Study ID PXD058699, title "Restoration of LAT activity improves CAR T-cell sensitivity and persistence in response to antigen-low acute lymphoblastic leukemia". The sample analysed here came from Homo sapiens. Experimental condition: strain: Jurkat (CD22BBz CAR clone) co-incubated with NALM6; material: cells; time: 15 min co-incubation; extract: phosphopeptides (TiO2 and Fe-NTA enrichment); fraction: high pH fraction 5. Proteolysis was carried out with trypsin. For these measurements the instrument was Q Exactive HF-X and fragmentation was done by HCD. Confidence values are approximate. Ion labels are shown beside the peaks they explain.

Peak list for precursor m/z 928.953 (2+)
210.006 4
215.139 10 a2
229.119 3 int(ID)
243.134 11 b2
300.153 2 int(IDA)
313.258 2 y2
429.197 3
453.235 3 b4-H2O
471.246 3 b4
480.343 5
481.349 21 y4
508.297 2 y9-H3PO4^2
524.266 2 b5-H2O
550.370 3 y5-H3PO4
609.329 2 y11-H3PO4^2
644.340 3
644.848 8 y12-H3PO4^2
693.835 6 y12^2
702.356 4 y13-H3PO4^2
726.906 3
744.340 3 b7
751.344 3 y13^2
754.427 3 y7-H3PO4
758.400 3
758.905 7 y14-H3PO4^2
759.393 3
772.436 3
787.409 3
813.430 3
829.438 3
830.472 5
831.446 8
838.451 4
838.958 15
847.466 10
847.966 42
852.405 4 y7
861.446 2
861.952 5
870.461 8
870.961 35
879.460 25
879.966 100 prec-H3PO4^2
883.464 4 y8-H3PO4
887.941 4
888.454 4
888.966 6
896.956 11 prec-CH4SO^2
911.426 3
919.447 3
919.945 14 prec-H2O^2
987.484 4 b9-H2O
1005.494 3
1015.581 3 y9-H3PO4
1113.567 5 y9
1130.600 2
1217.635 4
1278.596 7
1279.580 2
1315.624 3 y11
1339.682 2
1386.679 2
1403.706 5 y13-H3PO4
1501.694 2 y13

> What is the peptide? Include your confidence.
1. EIIDASDK(+4)EGM(ox)S(ph)PAK(+4)R(+6), probability 0.99

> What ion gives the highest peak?
The m/z 879.966 peak is prec-H3PO4^2, meaning the whole peptide after loss of phosphoric acid.

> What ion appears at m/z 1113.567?
The ion observed at m/z 1113.567 is y9. It represents the last 9 residues (KEGMSPAKR), charge 1+.